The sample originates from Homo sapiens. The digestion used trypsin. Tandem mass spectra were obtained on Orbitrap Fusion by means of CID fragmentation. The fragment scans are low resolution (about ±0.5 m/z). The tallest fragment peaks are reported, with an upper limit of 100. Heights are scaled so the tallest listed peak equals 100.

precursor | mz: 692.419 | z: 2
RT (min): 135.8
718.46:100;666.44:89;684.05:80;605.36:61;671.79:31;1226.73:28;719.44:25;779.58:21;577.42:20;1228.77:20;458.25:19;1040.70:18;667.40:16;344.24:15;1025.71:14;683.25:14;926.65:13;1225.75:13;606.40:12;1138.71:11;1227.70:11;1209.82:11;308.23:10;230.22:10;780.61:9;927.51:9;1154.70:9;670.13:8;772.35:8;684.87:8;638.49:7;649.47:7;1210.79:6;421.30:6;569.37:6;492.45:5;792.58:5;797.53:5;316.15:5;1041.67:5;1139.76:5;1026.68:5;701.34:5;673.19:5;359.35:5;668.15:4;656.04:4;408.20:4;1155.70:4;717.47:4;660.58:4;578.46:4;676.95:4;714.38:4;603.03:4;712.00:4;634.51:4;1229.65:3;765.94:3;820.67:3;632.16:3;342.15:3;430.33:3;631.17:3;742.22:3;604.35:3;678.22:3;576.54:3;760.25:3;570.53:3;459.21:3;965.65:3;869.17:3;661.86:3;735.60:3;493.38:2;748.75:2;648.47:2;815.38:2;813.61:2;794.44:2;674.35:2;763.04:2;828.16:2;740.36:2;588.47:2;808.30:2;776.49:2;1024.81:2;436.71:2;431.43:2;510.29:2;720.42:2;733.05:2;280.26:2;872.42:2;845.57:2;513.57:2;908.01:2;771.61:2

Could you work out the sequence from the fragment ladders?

The 2+ precursor ion, m/z 692.419, has neutral mass 1382.823 Da.

y ions: C-terminus first, starting mass water plus a proton (19.018):
y? 359.35: +340.33 = a gap that this step does not resolve
y? 569.37: +210.02 = a gap consistent with L/I + P
y? 666.44: +97.07 = P
y? 779.58: +113.14 = L/I
y? 926.65: +147.07 = F
y? 1040.70: +114.05 = N
From the last y ion up to MH+: 343.13 = N with the terminal +229.16

The b-ion series, read from the N-terminus, with a start of 1.007 (one proton):
b1 344.24: +343.23 = N with the terminal +229.16
b2 458.25: +114.01 = N
b3 605.36: +147.11 = F
b4 718.46: +113.10 = L/I
b? 1025.71: +307.25 = a gap consistent with C(+57.02) + F, or C(+57.02) + M(+15.99)
b? 1138.71: +113.00 = L/I
b? 1209.82: +71.11 = A
Between the last b ion and the whole peptide (MH+ - H2O): 156.00 = R

That gives (+229.16)-NNFLP{210.02}LAR; these steps do not settle the rest. Mass does not tell L from I, so L stands for either.

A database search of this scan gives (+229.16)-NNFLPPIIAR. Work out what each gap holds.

210.02 Da is PI, whose residues add up to 210.137.
Peptide mass: 1382.824 Da (calculated).

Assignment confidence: confident
Identified fragments: 344.24 is b1, 359.35 is y3, 430.33 is a2, 458.25 is b2, 459.21 is b2 M+1, 569.37 is y5, 570.53 is y5 M+1, 577.42 is a3, 605.36 is b3, 606.40 is b3 M+1, 648.47 is y6-H2O, 649.47 is y6-NH3, 666.44 is y6, 667.40 is y6 M+1, 683.25 is parent-H2O^2, 701.34 is b4-NH3, 718.46 is b4, 719.44 is b4 M+1, 779.58 is y7, 780.61 is y7 M+1, 797.53 is b5-H2O, 926.65 is y8, 927.51 is y8 M+1, 1025.71 is b7, 1026.68 is b7 M+1, 1040.70 is y9, 1041.67 is y9 M+1, 1138.71 is b8, 1139.76 is b8 M+1, 1209.82 is b9, 1210.79 is b9 M+1